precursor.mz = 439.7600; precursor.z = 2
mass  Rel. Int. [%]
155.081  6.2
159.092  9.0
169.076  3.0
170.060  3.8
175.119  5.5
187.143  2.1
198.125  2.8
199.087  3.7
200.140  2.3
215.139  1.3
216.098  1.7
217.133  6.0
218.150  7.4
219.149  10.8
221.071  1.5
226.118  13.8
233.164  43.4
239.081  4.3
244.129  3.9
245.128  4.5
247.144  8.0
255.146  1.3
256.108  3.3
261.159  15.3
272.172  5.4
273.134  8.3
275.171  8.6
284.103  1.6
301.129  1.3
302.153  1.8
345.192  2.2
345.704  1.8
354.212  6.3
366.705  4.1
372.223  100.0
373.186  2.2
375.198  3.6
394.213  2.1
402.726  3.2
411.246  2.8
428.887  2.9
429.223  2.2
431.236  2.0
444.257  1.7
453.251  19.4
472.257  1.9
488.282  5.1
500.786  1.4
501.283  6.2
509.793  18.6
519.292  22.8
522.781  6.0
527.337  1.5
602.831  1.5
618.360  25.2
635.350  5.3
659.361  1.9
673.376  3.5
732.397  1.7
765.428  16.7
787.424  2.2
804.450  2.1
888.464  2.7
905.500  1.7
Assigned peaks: y2 218.150, y3 275.171, y4 372.223, y5 519.292, y6 618.360, y7 765.428, b2 261.159, y2-H2O 200.140, y4-H2O 354.212, a2 233.164, internal-PG 155.081, internal-FP-CO 217.133, internal-FV-CO 219.149, internal-PGA 226.118, internal-FP 245.128, internal-FV 247.144, internal-FPGA 373.186, internal-FVF 394.213
Assignment: IFVFPGAK
Match confidence: 99%
Modified residues: none | Formula: C45H67N9O9 | Monoisotopic mass: 877.5062 Da | Error: -0.8 ppm | Matched intensity: 63% | Bond coverage: 6 of 7 | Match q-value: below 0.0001 | Source protein: Murein endopeptidase (mepA, Q5LWS6) | Position in protein: 186-193 | Organism: Ruegeria pomeroyi

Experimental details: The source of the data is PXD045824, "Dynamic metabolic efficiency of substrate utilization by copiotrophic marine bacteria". The study's record names Alteromonas macleodii and Ruegeria pomeroyi DSS-3. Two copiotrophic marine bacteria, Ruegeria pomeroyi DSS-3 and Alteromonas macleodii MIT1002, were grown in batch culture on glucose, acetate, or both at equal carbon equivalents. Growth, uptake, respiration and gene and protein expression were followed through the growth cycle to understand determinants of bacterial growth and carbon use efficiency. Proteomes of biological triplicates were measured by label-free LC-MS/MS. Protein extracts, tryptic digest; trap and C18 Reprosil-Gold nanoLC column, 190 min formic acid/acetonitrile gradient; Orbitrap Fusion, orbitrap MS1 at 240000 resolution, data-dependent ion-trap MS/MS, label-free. Recorded for this sample: strain: DSS-3; material: cells; medium: acetate. Enzyme used for proteolysis: trypsin. For these measurements the instrument was Orbitrap Fusion.